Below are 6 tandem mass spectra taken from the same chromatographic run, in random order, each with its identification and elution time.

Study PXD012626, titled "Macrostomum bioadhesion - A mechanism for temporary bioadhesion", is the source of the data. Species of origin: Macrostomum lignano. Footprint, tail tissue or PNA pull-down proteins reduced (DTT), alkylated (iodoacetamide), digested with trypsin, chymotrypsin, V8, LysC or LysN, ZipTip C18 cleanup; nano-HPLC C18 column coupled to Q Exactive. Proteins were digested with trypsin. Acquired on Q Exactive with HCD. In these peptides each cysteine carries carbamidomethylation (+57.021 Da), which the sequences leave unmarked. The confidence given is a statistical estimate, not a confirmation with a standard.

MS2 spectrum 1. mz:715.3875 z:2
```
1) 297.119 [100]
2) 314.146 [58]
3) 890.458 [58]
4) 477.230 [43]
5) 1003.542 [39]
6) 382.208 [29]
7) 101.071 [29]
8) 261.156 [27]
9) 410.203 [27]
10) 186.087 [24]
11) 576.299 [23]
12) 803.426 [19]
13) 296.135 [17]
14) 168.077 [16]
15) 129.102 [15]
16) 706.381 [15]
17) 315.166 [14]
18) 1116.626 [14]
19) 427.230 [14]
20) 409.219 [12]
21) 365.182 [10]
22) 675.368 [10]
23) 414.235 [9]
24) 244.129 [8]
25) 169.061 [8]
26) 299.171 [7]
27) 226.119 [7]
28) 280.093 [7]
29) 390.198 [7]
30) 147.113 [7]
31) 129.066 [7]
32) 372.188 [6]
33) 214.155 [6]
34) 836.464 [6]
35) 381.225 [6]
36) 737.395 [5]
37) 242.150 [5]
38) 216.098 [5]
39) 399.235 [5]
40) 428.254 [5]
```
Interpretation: QGQIISGAVVSENK (confidence 0.99)
Ion assignments:
```
1) 297.119 [100] b(3)-NH3
2) 314.146 [58] b(3)
3) 890.458 [58] y(9)
4) 477.230 [43] y(4)
5) 1003.542 [39] y(10)
6) 382.208 [29] ?
7) 101.071 [29] a(1)
8) 261.156 [27] y(2)
9) 410.203 [27] b(4)-NH3
10) 186.087 [24] b(2)
11) 576.299 [23] y(5)
12) 803.426 [19] y(8)
13) 296.135 [17] b(3)-H2O
14) 168.077 [16] b(2)-H2O
15) 129.102 [15] y(1)-H2O
16) 706.381 [15] parent-H2O(2+)
17) 315.166 [14] internal SGAV
18) 1116.626 [14] y(11)
19) 427.230 [14] b(4)
20) 409.219 [12] b(4)-H2O
21) 365.182 [10] ?
22) 675.368 [10] y(6)
23) 414.235 [9] ?
24) 244.129 [8] y(2)-NH3
25) 169.061 [8] b(2)-NH3
26) 299.171 [7] internal GQI
27) 226.119 [7] ?
28) 280.093 [7] ?
29) 390.198 [7] y(3)
30) 147.113 [7] y(1)
31) 129.066 [7] internal GA
32) 372.188 [6] y(3)-H2O
33) 214.155 [6] internal QI-CO
34) 836.464 [6] b(9)-H2O
35) 381.225 [6] ?
36) 737.395 [5] b(8)-H2O
37) 242.150 [5] internal QI
38) 216.098 [5] internal SGA
39) 399.235 [5] a(4)
40) 428.254 [5] ?
```
RT: 30.6 min

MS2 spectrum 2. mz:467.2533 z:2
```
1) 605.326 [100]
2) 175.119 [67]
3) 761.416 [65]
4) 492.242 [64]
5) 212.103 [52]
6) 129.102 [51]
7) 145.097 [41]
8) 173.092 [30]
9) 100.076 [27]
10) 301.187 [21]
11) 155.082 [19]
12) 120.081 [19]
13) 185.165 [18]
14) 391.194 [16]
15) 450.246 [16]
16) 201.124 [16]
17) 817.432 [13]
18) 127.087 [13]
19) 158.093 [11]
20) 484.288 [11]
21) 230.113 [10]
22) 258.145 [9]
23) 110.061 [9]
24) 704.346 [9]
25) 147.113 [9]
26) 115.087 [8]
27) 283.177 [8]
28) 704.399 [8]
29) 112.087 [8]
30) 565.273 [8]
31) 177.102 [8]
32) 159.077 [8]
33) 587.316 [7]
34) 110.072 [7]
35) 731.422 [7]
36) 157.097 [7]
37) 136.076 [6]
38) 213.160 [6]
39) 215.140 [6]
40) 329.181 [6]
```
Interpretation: ATGVLTTDR (confidence 0.99)
Ion assignments:
```
1) 605.326 [100] y(5)
2) 175.119 [67] y(1)
3) 761.416 [65] y(7)
4) 492.242 [64] y(4)
5) 212.103 [52] b(3)-H2O
6) 129.102 [51] internal GV-CO
7) 145.097 [41] a(2)
8) 173.092 [30] b(2)
9) 100.076 [27] ?
10) 301.187 [21] a(4)
11) 155.082 [19] b(2)-H2O
12) 120.081 [19] ?
13) 185.165 [18] internal VL-CO
14) 391.194 [16] y(3)
15) 450.246 [16] ?
16) 201.124 [16] ?
17) 817.432 [13] ?
18) 127.087 [13] ?
19) 158.093 [11] y(1)-NH3
20) 484.288 [11] ?
21) 230.113 [10] b(3)
22) 258.145 [9] internal TGV
23) 110.061 [9] ?
24) 704.346 [9] ?
25) 147.113 [9] ?
26) 115.087 [8] ?
27) 283.177 [8] ?
28) 704.399 [8] y(6)
29) 112.087 [8] immonium R-NH3
30) 565.273 [8] ?
31) 177.102 [8] ?
32) 159.077 [8] internal TG
33) 587.316 [7] y(5)-H2O
34) 110.072 [7] ?
35) 731.422 [7] ?
36) 157.097 [7] internal GV
37) 136.076 [6] ?
38) 213.160 [6] internal VL
39) 215.140 [6] internal LT
40) 329.181 [6] b(4)
```
RT: 23.1 min

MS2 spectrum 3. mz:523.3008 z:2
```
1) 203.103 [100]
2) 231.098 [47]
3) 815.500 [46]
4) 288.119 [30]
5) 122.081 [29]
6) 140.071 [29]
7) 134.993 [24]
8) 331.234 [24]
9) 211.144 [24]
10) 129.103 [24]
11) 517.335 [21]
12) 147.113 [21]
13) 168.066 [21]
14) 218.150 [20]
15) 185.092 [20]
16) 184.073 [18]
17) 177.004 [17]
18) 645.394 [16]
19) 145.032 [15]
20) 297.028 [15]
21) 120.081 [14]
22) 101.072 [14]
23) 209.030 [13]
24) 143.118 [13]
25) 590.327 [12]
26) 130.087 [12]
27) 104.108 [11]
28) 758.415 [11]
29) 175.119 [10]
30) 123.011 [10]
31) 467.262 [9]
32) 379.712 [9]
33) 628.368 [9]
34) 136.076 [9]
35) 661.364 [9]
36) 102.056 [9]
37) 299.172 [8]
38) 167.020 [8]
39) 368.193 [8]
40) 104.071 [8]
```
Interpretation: TEGLQSVLAK (confidence 0.99)
Ion assignments:
```
1) 203.103 [100] a(2)
2) 231.098 [47] b(2)
3) 815.500 [46] y(8)
4) 288.119 [30] b(3)
5) 122.081 [29] ?
6) 140.071 [29] ?
7) 134.993 [24] ?
8) 331.234 [24] y(3)
9) 211.144 [24] ?
10) 129.103 [24] y(1)-H2O
11) 517.335 [21] y(5)
12) 147.113 [21] y(1)
13) 168.066 [21] ?
14) 218.150 [20] y(2)
15) 185.092 [20] ?
16) 184.073 [18] ?
17) 177.004 [17] ?
18) 645.394 [16] y(6)
19) 145.032 [15] ?
20) 297.028 [15] ?
21) 120.081 [14] ?
22) 101.072 [14] immonium Q
23) 209.030 [13] ?
24) 143.118 [13] ?
25) 590.327 [12] ?
26) 130.087 [12] y(1)-NH3
27) 104.108 [11] ?
28) 758.415 [11] ?
29) 175.119 [10] ?
30) 123.011 [10] ?
31) 467.262 [9] ?
32) 379.712 [9] ?
33) 628.368 [9] y(6)-NH3
34) 136.076 [9] ?
35) 661.364 [9] ?
36) 102.056 [9] immonium E
37) 299.172 [8] internal GLQ
38) 167.020 [8] ?
39) 368.193 [8] ?
40) 104.071 [8] ?
```
RT: 35.9 min

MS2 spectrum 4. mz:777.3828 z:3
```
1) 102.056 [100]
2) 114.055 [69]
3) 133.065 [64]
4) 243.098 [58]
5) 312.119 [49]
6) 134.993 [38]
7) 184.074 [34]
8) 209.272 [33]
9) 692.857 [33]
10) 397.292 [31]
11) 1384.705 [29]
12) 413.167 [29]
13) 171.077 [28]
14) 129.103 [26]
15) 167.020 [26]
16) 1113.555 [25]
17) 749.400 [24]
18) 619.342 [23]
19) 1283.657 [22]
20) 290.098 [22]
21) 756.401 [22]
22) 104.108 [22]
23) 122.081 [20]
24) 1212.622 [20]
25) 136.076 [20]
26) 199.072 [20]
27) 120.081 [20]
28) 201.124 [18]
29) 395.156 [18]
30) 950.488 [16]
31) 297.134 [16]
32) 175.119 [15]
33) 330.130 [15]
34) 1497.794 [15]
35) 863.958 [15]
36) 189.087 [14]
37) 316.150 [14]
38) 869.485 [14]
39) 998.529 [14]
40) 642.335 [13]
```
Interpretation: (+42.01)-AESTSSDILTAVDELHSAGKEK (confidence 0.99)
Ion assignments:
```
1) 102.056 [100] immonium E
2) 114.055 [69] b(1)
3) 133.065 [64] ?
4) 243.098 [58] b(2)
5) 312.119 [49] b(3)-H2O
6) 134.993 [38] ?
7) 184.074 [34] ?
8) 209.272 [33] ?
9) 692.857 [33] y(13)(2+)
10) 397.292 [31] ?
11) 1384.705 [29] y(13)
12) 413.167 [29] b(4)-H2O
13) 171.077 [28] internal ST-H2O
14) 129.103 [26] y(1)-H2O
15) 167.020 [26] ?
16) 1113.555 [25] y(10)
17) 749.400 [24] y(14)(2+)
18) 619.342 [23] y(6)
19) 1283.657 [22] y(12)
20) 290.098 [22] internal SSD
21) 756.401 [22] y(7)
22) 104.108 [22] ?
23) 122.081 [20] ?
24) 1212.622 [20] y(11)
25) 136.076 [20] ?
26) 199.072 [20] ?
27) 120.081 [20] ?
28) 201.124 [18] ?
29) 395.156 [18] ?
30) 950.488 [16] y(18)(2+)
31) 297.134 [16] ?
32) 175.119 [15] ?
33) 330.130 [15] b(3)
34) 1497.794 [15] y(14)
35) 863.958 [15] ?
36) 189.087 [14] internal ST
37) 316.150 [14] internal SDI
38) 869.485 [14] y(8)
39) 998.529 [14] y(9)
40) 642.335 [13] y(12)(2+)
```
RT: 51.2 min

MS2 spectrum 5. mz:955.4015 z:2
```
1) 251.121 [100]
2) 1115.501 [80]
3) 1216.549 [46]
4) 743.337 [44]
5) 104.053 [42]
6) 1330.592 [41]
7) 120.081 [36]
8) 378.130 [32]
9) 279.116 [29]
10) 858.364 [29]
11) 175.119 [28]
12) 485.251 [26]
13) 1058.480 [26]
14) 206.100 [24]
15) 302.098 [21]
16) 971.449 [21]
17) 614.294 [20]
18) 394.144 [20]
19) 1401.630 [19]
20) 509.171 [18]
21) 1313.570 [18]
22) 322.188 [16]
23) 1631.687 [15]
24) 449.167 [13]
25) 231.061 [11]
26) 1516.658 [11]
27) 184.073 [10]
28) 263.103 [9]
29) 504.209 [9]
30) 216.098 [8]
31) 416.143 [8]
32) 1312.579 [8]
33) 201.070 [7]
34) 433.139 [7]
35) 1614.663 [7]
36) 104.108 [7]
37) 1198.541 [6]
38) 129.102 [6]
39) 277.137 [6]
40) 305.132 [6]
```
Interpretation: MFDDANTGSLDEEYFR (confidence 0.99)
Ion assignments:
```
1) 251.121 [100] a(2)
2) 1115.501 [80] y(9)
3) 1216.549 [46] y(10)
4) 743.337 [44] y(5)
5) 104.053 [42] immonium M
6) 1330.592 [41] y(11)
7) 120.081 [36] immonium F
8) 378.130 [32] internal FDD
9) 279.116 [29] b(2)
10) 858.364 [29] y(6)
11) 175.119 [28] y(1)
12) 485.251 [26] y(3)
13) 1058.480 [26] y(8)
14) 206.100 [24] ?
15) 302.098 [21] internal DDA
16) 971.449 [21] y(7)
17) 614.294 [20] y(4)
18) 394.144 [20] b(3)
19) 1401.630 [19] y(12)
20) 509.171 [18] b(4)
21) 1313.570 [18] y(11)-NH3
22) 322.188 [16] y(2)
23) 1631.687 [15] y(14)
24) 449.167 [13] internal FDDA
25) 231.061 [11] internal DD
26) 1516.658 [11] y(13)
27) 184.073 [10] ?
28) 263.103 [9] internal FD
29) 504.209 [9] ?
30) 216.098 [8] internal NT
31) 416.143 [8] internal DDAN
32) 1312.579 [8] y(11)-H2O
33) 201.070 [7] ?
34) 433.139 [7] ?
35) 1614.663 [7] y(14)-NH3
36) 104.108 [7] ?
37) 1198.541 [6] y(10)-H2O
38) 129.102 [6] ?
39) 277.137 [6] ?
40) 305.132 [6] ?
```
RT: 46.9 min

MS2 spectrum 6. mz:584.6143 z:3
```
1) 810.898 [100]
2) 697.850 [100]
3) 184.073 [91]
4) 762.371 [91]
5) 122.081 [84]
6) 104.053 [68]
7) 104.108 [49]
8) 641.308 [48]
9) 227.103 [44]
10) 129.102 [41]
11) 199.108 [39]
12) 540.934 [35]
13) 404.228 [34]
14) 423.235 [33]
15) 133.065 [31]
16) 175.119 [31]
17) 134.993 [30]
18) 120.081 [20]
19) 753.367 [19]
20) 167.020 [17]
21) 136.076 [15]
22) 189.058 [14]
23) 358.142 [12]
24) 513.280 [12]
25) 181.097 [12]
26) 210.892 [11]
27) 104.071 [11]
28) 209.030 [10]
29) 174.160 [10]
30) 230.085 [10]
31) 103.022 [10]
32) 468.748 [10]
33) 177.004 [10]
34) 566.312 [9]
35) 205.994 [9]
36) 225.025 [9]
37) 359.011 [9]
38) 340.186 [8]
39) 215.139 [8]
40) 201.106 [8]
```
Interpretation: MPELDTEEIRDTFR (confidence 0.99)
Ion assignments:
```
1) 810.898 [100] y(13)(2+)
2) 697.850 [100] y(11)(2+)
3) 184.073 [91] ?
4) 762.371 [91] y(12)(2+)
5) 122.081 [84] ?
6) 104.053 [68] immonium M
7) 104.108 [49] ?
8) 641.308 [48] y(10)(2+)
9) 227.103 [44] internal PE
10) 129.102 [41] ?
11) 199.108 [39] internal PE-CO
12) 540.934 [35] y(13)(3+)
13) 404.228 [34] y(6)(2+)
14) 423.235 [33] y(3)
15) 133.065 [31] ?
16) 175.119 [31] y(1)
17) 134.993 [30] ?
18) 120.081 [20] immonium F
19) 753.367 [19] y(12)-H2O(2+)
20) 167.020 [17] ?
21) 136.076 [15] ?
22) 189.058 [14] ?
23) 358.142 [12] b(3)
24) 513.280 [12] ?
25) 181.097 [12] ?
26) 210.892 [11] ?
27) 104.071 [11] ?
28) 209.030 [10] ?
29) 174.160 [10] ?
30) 230.085 [10] ?
31) 103.022 [10] ?
32) 468.748 [10] y(7)(2+)
33) 177.004 [10] ?
34) 566.312 [9] ?
35) 205.994 [9] ?
36) 225.025 [9] ?
37) 359.011 [9] ?
38) 340.186 [8] internal PEL
39) 215.139 [8] ?
40) 201.106 [8] a(2)
```
RT: 45.6 min